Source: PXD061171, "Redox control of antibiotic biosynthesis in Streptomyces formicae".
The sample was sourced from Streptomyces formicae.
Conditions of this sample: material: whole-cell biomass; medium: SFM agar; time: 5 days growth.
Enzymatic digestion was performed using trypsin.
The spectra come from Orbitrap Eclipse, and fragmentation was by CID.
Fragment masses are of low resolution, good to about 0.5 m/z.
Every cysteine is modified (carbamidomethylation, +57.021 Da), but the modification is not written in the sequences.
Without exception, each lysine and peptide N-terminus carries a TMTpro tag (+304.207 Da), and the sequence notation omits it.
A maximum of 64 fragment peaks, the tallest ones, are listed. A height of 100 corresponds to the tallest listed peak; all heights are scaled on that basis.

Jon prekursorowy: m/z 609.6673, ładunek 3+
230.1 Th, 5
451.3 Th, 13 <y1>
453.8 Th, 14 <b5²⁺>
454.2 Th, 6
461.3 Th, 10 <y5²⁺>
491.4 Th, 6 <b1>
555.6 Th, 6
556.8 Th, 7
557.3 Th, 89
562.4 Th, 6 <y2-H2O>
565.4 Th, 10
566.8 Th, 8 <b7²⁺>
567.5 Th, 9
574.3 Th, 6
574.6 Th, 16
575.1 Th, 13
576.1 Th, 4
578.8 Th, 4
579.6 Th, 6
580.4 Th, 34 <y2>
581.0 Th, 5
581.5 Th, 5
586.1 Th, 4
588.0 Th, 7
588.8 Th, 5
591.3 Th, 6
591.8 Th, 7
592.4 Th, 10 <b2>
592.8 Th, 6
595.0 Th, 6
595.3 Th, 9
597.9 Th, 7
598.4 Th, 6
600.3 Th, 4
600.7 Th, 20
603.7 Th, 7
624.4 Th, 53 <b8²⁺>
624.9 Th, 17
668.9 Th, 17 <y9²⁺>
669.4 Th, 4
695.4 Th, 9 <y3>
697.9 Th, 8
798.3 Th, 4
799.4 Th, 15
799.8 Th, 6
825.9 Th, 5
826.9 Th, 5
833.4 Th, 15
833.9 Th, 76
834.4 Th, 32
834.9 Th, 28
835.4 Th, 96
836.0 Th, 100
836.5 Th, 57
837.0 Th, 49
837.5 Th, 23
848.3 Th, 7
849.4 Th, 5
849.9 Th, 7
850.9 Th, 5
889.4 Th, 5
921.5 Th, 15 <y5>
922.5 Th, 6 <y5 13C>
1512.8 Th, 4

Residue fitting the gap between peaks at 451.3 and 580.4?
They sit 129.1 apart, and that matches glutamate (E) (residue mass 129.0).

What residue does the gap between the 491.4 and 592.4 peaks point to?
With a residue mass of 101.0, threonine (T) matches the gap of 101.0.

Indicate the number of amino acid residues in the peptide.
It contains 10 residues.

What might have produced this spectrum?
WTASRPEDEK, probability 99%

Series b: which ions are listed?
b1, b2, b5, b7 and b8.

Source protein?
Probable dual-specificity RNA methyltransferase RlmN (rlmN, A0A291QH92), residues 324 to 333.

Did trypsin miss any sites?
No missed cleavages.

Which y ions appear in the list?
y1, y2, y3, y5 and y9.